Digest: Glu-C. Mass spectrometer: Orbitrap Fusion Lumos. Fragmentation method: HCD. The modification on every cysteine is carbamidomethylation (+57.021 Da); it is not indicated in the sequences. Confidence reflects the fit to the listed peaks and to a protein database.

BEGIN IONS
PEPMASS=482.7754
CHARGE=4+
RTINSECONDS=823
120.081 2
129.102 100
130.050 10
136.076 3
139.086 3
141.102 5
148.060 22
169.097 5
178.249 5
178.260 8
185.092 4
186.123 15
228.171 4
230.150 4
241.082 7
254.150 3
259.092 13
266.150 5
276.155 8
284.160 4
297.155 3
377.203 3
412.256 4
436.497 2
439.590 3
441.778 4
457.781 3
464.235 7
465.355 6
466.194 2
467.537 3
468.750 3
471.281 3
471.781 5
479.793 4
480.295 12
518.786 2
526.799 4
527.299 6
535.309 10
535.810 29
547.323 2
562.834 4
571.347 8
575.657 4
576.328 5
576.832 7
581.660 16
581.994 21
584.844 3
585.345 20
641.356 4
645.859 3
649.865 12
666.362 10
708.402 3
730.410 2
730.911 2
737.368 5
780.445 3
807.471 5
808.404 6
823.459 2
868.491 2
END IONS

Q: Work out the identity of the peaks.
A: [(148.060, "y1+"), (276.155, "y2+"), (377.203, "y3+"), (464.235, "y4+"), (737.368, "y7+"), (808.404, "y8+"), (468.750, "y9++"), (666.362, "y13++"), (730.410, "y14++"), (823.459, "y16++"), (581.660, "y17+++"), (436.497, "y17++++"), (186.123, "b2+"), (130.050, "y1-H2O+"), (169.097, "b2-NH3+"), (266.150, "b3-NH3+"), (284.160, "int. PSV"), (297.155, "int. PAQ"), (412.256, "int. KPSV"), (581.994, "y17+++ M+1"), (730.911, "y14++ M+1")]

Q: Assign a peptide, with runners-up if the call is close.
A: GKPSVKPAQVKASSVSTKE (firm, 99%)